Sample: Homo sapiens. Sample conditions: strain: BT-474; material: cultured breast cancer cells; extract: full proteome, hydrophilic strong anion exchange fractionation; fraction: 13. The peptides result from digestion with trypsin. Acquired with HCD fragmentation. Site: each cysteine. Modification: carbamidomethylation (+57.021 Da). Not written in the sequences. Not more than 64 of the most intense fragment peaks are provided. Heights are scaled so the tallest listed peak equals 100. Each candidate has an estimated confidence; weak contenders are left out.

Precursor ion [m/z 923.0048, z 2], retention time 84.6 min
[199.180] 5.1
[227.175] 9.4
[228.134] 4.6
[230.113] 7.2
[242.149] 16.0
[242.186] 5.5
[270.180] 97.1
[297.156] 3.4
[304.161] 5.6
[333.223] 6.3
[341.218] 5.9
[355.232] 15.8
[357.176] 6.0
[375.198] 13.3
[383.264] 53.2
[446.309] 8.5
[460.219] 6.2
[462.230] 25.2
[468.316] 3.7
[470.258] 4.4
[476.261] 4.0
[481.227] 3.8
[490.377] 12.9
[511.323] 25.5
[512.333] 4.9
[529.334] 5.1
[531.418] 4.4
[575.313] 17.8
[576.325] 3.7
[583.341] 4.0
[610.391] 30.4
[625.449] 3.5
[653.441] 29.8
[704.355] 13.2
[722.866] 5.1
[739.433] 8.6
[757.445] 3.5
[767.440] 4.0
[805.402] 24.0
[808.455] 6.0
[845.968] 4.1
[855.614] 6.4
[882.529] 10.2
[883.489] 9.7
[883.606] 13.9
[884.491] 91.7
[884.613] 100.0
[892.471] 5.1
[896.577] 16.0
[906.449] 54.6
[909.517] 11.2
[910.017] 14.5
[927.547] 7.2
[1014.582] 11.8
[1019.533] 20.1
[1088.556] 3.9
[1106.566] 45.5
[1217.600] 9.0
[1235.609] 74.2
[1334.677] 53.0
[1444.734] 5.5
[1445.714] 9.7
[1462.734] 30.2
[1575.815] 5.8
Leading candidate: [Carbamyl]-LLLQVESLTTELSAER
Estimated probability: 99%
Precursor mass error: +3.2 ppm
Taxon: Homo sapiens
Order taken from the database: L1-L2, E15-R16
Labelled peaks:
  199.180 int LL-CO
  227.175 int LL
  228.134 int QV
  242.149 int LQ
  242.186 a2
  270.180 b2
  304.161 y2
  341.218 int LQV
  355.232 int LLQ
  357.176 int QVE
  375.198 y3
  383.264 b3
  462.230 y4
  470.258 int LQVE
  511.323 b4
  575.313 y5
  610.391 b5
  704.355 y6
  722.866 y13-H2O++
  739.433 b6
  805.402 y7
  808.455 b7-H2O
  906.449 y8
  1019.533 y9
  1088.556 y10-H2O
  1106.566 y10
  1217.600 y11-H2O
  1235.609 y11
  1334.677 y12
  1444.734 y13-H2O
  1445.714 y13-NH3
  1462.734 y13
  1575.815 y14